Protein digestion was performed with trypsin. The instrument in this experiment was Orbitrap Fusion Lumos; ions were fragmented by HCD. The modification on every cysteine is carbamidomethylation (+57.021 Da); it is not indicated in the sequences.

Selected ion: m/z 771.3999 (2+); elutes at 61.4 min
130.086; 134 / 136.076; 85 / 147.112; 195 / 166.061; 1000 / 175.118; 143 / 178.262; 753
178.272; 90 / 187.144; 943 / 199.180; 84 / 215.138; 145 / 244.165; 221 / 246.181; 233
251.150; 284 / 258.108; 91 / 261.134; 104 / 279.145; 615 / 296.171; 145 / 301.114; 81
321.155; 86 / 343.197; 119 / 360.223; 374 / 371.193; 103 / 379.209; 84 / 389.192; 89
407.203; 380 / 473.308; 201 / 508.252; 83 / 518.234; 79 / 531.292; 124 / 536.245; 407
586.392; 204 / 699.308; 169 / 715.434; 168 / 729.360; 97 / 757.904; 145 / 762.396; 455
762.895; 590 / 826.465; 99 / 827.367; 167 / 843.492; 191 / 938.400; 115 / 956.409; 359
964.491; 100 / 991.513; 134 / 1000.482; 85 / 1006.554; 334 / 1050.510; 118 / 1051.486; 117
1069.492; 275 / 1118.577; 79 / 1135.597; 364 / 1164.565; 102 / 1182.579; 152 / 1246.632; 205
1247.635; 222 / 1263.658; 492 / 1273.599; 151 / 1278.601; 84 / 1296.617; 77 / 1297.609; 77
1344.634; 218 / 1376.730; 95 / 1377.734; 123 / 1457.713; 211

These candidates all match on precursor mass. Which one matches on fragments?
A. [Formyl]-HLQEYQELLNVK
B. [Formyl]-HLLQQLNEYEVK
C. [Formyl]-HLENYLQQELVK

Answer A: [Formyl]-HLQEYQELLNVK. Matched b and y ions by option: 21 for A, 7 for B and 7 for C.

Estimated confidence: high
Explained peaks:
ion	m/z
y1-NH3	130.086
Y immonium	136.076
y1	147.112
b1	166.061
y2	246.181
a2	251.150
int QE	258.108
b2-H2O	261.134
b2	279.145
y3-NH3	343.197
y3	360.223
int LQE	371.193
a3	379.209
b3-H2O	389.192
b3	407.203
y4	473.308
a4	508.252
b4-H2O	518.234
b4	536.245
y5	586.392
b5	699.308
y6	715.434
p-H2O++	762.396
p-H2O++ M+1	762.895
y7-NH3	826.465
b6	827.367
y7	843.492
b7-H2O	938.400
b7	956.409
y8	1006.554
b8-H2O	1051.486
b8	1069.492
y9-NH3	1118.577
y9	1135.597
b9-H2O	1164.565
b9	1182.579
y10-NH3	1246.632
y10-NH3 M+1	1247.635
y10	1263.658
b10-H2O	1278.601
b10	1296.617
y11	1376.730
y11 M+1	1377.734